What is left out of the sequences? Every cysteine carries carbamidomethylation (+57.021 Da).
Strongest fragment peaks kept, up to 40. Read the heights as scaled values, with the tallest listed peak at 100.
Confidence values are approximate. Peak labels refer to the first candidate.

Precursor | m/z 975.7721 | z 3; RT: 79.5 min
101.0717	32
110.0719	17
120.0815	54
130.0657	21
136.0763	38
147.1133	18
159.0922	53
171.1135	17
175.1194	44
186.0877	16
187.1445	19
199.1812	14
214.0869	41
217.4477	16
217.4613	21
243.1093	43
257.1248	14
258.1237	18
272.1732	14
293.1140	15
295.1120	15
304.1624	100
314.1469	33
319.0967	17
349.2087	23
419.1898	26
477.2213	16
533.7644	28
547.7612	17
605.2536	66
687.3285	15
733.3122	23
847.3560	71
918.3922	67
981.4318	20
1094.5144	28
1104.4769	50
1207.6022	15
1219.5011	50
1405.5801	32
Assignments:
175.1194 y1
304.1624 y2
419.1898 y3
605.2536 y5
733.3122 y6
847.3560 y7
918.3922 y8
1104.4769 y9
1219.5011 y10
1405.5801 y11
295.1120 b2
981.4318 b8
1094.5144 b9
547.7612 b9(2+)
1207.6022 b10
171.1135 internal GL
186.0877 internal GQ
243.1093 internal NQ
257.1248 internal GQA
258.1237 internal AW
314.1469 internal ANQ
101.0717 Imm-Q
120.0815 Imm-F
159.0922 Imm-W
Peptide matches:
1) FM[Oxidation]K[GG]CGGGLLIGGQAWDWANQGEDER - near certain
PTMs: oxidation on M2 and a diglycine remnant of ubiquitin on K3 | Chemical formula: C125H185N37O41S2 | Monoisotopic mass: 2924.2970 Da | Bonds covered: 14 of 24 | From protein: TRPM8 channel-associated factor 1 (TCAF1, Q9Y4C2) | Residues: 141-165 | Taxon: Homo sapiens | Neutral mass: 2924.294 Da

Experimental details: Organism: Homo sapiens. Sample details: strain: U2OS; material: cells; treatment: MG132 (proteasome inhibitor); dose: 10 µM; time: 4 h; medium: DMEM with 10% fetal bovine serum; extract: diGly (K-ε-GG) antibody enrichment; fraction: pool P2. Proteins were cut into peptides with trypsin. Which instrument and fragmentation? Q Exactive and HCD.